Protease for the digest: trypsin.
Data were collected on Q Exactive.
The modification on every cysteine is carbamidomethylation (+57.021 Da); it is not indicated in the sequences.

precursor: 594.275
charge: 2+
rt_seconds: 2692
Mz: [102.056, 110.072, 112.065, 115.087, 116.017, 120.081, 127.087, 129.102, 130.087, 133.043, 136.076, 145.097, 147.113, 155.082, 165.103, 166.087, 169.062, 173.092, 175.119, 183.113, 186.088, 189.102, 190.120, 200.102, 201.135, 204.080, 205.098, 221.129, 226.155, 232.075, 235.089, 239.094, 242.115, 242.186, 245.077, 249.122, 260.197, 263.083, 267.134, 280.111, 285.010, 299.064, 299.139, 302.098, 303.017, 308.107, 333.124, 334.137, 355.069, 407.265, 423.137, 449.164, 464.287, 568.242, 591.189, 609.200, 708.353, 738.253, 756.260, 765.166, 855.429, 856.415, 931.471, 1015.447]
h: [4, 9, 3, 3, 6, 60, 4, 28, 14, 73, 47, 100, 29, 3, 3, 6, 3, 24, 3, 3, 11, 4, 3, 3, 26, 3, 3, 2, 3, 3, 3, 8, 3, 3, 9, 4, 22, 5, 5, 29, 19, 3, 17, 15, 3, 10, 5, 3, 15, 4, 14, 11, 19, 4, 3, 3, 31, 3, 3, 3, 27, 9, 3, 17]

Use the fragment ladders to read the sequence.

The precursor at m/z 594.275 with charge 2+ has a neutral mass of 1186.535 Da.

Here is the y series, read from the C-terminus and starting from water plus a proton (19.018):
y1 147.113: +128.095 = K
y2 260.197: +113.084 = L/I
y3 407.265: +147.068 = F
y4 464.287: +57.022 = G
y6 708.353: +244.066 = tentatively D + E, order unknown
y7 855.429: +147.076 = F
y8 1015.447: +160.018 = C(+57.02)
MH+ - last y ion: 172.10 = tentatively A + T, order unknown

b series (read from the N-terminus; start 1.007, a proton):
b2 173.092: +172.085 = tentatively A + T, order unknown
b3 333.124: +160.032 = C(+57.02)

Putting the steps together: <172.085>CF<244.066>GFLK. This is not a full sequence. Leu and Ile weigh the same, so both are written L.

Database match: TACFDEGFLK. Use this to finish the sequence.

Gap 172.085 -> TA (172.085)
Gap 244.066 -> DE (244.070)
Whole peptide: calculated 1186.533 Da, measured 1186.535.

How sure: 99%
Fragment annotation: 145.10 [a2] | 133.04 [imm. C(cam)] | 120.08 [imm. F] | 708.35 [y6] | 147.11 [y1] | 280.11 [internal CF-28] | 129.10 [y1-18] | 855.43 [y7] | 173.09 [b2] | 260.20 [y2] | 464.29 [y4] | 1015.45 [y8] | 302.10 [internal DEG] | 423.14 [internal CFD] | 130.09 [y1-17] | 449.16 [internal FDEG] | 308.11 [internal CF] | 245.08 [internal DE] | 333.12 [b3] | 407.27 [y3] | 102.06 [imm. E] | 155.08 [b2-18] | 204.08 [internal AC-28] | 205.10 [internal GF] | 242.19 [y2-18] | 232.08 [internal AC]